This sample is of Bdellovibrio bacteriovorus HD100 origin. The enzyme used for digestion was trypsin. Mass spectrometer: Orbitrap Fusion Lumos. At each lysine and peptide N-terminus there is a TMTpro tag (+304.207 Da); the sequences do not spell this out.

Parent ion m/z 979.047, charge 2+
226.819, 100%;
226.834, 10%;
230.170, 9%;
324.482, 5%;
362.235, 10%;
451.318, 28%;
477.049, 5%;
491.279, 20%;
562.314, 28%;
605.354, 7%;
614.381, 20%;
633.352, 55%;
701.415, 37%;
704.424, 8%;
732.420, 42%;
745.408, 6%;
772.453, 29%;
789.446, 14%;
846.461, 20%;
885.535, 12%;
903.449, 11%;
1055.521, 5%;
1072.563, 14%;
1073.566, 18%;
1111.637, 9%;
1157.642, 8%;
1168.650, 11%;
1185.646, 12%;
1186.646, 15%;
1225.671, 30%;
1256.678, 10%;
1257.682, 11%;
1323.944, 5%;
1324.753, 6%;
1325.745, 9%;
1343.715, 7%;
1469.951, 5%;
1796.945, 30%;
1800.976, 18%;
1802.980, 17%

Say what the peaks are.
  362.235 b(1)
  451.318 y(1)
  491.279 b(2)
  562.314 b(3)
  605.354 a(4)
  614.381 y(2)
  633.352 b(4)
  701.415 y(3)
  704.424 a(5)
  732.420 b(5)
  772.453 y(4)
  789.446 b(6)
  846.461 b(7)
  885.535 y(5)
  1072.563 b(9)
  1073.566 b(9) isotope
  1111.637 y(7)
  1157.642 a(10)
  1168.650 y(8)
  1185.646 b(10)
  1186.646 b(10) isotope
  1225.671 y(9)
  1256.678 b(11)
  1257.682 b(11) isotope
  1324.753 y(10)
  1325.745 y(10) isotope
  1343.715 b(12)

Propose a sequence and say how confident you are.
GEAAVGGPEIASYK [99%]

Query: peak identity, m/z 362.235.
The annotation at m/z 362.235 is b(1), which stands for the first residue (G), charge 1+.